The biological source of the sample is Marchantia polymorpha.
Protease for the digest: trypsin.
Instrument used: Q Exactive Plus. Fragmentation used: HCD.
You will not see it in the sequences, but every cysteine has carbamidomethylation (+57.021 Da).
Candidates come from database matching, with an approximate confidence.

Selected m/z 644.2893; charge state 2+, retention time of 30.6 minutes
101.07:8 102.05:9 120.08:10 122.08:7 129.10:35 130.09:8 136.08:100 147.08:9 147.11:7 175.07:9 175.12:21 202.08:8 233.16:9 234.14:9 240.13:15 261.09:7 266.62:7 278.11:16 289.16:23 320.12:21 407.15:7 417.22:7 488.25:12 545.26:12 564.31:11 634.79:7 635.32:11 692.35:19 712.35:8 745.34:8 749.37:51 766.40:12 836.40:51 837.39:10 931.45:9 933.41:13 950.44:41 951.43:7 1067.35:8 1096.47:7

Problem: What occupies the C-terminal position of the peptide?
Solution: Arginine, R.

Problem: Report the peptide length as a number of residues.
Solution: A total of 13 residues.

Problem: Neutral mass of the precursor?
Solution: (m/z − 1.00728) × 2 = 1286.564 Da.

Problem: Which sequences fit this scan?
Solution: SSYNSGGFAQGGR
Confidence: 0.99
Other candidates: n/a

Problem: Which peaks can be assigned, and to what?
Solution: 175.12 y1+, 289.16 y3+, 417.22 y4+, 488.25 y5+, 635.32 y6+, 692.35 y7+, 749.37 y8+, 836.40 y9+, 950.44 y10+, 175.07 b2+, 933.41 y10-NH3+, 1096.47 y11-NH3+, 320.12 b3-H2O+, 147.08 a2+, 202.08 int(NS), 278.11 int(YN), 101.07 imm(Q), 120.08 imm(F), 136.08 imm(Y)

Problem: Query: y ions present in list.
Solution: y1, y3, y4, y5, y6, y7, y8, y9 and y10.

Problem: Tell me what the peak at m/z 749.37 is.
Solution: The peak at m/z 749.37 is assigned to y8+, which represents the last 8 residues (GGFAQGGR), charge 1+.

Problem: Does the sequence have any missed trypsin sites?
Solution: Missed sites: 0.

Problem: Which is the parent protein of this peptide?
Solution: DNA-repair protein Xrcc1 N-terminal domain-containing protein (Mp_5g13240, A0AAF6BHW3), residues 2160 to 2172 (shared; other genes: 1).